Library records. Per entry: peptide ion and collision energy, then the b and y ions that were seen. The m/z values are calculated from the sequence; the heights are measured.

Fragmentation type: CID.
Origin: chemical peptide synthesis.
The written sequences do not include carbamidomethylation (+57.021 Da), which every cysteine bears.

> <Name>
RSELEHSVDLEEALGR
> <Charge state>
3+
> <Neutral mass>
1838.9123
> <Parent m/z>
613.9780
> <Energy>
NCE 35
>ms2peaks
187.095  1 b3++
232.140  5 y2
244.140  10 b2
345.224  8 y3
373.183  8 b3
376.688  31 b6++
416.262  24 y4
420.204  50 b7++
451.733  4 y8++
469.738  9 b8++
486.267  10 b4
527.252  100 b9++
545.304  37 y5
583.794  23 b10++
648.315  29 b11++
674.347  30 y6
677.833  2 y12++
712.836  22 b12++
734.376  4 y13++
748.355  21 b13++
752.369  13 b6
787.431  29 y7
798.897  30 y14++
804.897  10 b14++
833.408  6 b15++
839.401  5 b7
842.413  5 y15++
902.458  65 y8
938.469  3 b8
1001.526  28 y9
1053.496  2 b9
1088.558  21 y10
END

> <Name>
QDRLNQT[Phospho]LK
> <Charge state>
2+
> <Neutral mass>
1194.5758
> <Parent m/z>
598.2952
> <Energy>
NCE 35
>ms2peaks
244.093  11 b2
257.143  3 b4++
260.197  37 y2
314.164  2 b5++
342.160  2 y5++
378.193  3 b6++
398.702  8 y6++
400.194  12 b3
441.211  12 y3
468.700  10 b7++
476.752  100 y7++
513.278  22 b4
525.242  16 b8++
534.266  23 y8++
569.269  14 y4
627.321  13 b5
683.312  11 y5
755.379  19 b6
796.396  9 y6
936.393  8 b7
952.498  27 y7
1049.478  16 b8
1067.525  6 y8
END

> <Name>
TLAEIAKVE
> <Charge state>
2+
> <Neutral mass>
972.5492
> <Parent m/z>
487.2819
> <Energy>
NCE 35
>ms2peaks
148.060  6 y1
215.139  39 b2
247.129  11 y2
286.176  12 b3
364.221  2 b7++
375.224  18 y3
380.216  10 y7++
413.755  5 b8++
415.219  18 b4
436.758  3 y8++
446.261  42 y4
528.303  18 b5
559.345  30 y5
599.340  14 b6
688.388  27 y6
727.435  12 b7
759.425  100 y7
826.503  24 b8
END

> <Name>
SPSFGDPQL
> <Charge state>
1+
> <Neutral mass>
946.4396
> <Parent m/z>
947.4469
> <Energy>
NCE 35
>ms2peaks
357.213  29 y3
419.193  5 b4
472.240  5 y4
476.214  2 b5
529.262  7 y5
591.241  100 b6
676.330  15 y6
763.362  14 y7
816.352  29 b8
860.415  3 y8
END

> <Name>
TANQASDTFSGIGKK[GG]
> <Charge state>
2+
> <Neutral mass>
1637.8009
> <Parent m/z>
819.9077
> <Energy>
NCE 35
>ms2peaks
261.156  25 y1
287.135  2 b3
389.251  14 y2
415.194  8 b4
446.272  100 y3
476.267  1 y8++
486.231  17 b5
533.780  1 y9++
559.356  13 y4
573.263  3 b6
577.296  1 y10++
612.815  2 y11++
616.378  45 y5
676.844  14 y12++
688.290  18 b7
689.833  3 b14++
703.410  59 y6
733.865  85 y13++
769.384  8 y14++
789.337  15 b8
850.478  25 y7
936.406  9 b9
951.526  46 y8
1023.438  10 b10
1066.553  26 y9
1080.459  5 b11
1153.585  75 y10
1193.543  29 b12
1224.622  42 y11
1250.565  4 b13
1352.680  5 y12
1378.660  10 b14
1466.723  2 y13
END

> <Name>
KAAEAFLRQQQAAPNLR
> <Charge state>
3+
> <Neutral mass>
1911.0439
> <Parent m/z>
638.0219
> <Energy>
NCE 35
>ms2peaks
400.219  1 b4
444.259  1 b8++
471.256  1 b5
499.299  7 y4
508.288  1 b9++
570.336  4 y5
572.317  4 b10++
591.329  5 y10++
618.325  2 b6
641.373  2 y6
647.871  4 y11++
671.865  2 b12++
707.383  6 b13++
721.405  21 y12++
731.409  2 b7
756.923  38 y13++
769.432  3 y7
812.931  4 b15++
821.445  24 y14++
856.963  76 y15++
869.473  2 b16++
892.482  100 y16++
897.490  8 y8
1025.549  1 y9
END

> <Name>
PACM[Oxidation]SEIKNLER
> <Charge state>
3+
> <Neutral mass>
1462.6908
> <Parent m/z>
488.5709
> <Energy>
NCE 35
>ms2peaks
169.097  5 b2
175.119  5 y1
266.148  1 y4++
304.162  4 y2
329.128  4 b3
330.195  9 y5++
386.737  50 y6++
417.246  6 y3
451.259  1 y7++
467.212  100 b8++
494.775  1 y8++
524.234  2 b9++
531.289  39 y4
563.195  2 b5
568.292  4 y9++
580.776  1 b10++
645.297  3 b11++
648.308  67 y10++
659.383  14 y5
683.826  57 y11++
692.238  18 b6
772.468  3 y6
805.322  9 b7
933.417  1 b8
END